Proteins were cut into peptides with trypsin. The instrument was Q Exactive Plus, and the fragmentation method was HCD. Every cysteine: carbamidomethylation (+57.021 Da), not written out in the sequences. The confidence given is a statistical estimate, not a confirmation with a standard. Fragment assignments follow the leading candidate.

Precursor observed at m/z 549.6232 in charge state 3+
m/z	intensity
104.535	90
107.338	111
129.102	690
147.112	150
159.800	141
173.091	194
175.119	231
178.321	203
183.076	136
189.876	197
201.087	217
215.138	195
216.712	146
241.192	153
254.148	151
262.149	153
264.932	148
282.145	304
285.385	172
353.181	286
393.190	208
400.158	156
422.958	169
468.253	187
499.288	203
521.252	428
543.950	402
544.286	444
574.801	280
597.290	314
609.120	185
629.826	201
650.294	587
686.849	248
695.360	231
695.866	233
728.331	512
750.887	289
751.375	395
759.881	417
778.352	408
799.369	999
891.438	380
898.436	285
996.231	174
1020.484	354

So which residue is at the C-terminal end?
R (arginine).

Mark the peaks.
- y1, 175.119
- y2, 262.149
- y3, 393.190
- b4, 499.288
- y4, 521.252
- p-NH3(3+), 543.950
- p-NH3(3+) M+1, 544.286
- y5, 650.294
- y11-NH3(2+), 686.849
- y11(2+), 695.360
- y11(2+) M+1, 695.866
- y12-H2O(2+), 750.887
- y12-NH3(2+), 751.375
- y12(2+), 759.881
- y6, 778.352
- y7, 891.438
- y8, 1020.484

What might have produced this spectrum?
KELQKELQEQMSR
Confidence in the match: 0.99

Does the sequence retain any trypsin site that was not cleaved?
2 (after K1 and K5).

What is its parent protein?
eIF5-mimic protein 2 (BZW1, Q7L1Q6), residues 255 to 267.

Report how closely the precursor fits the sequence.
With a calculated m/z of 549.6225, the error comes to +1.2 ppm.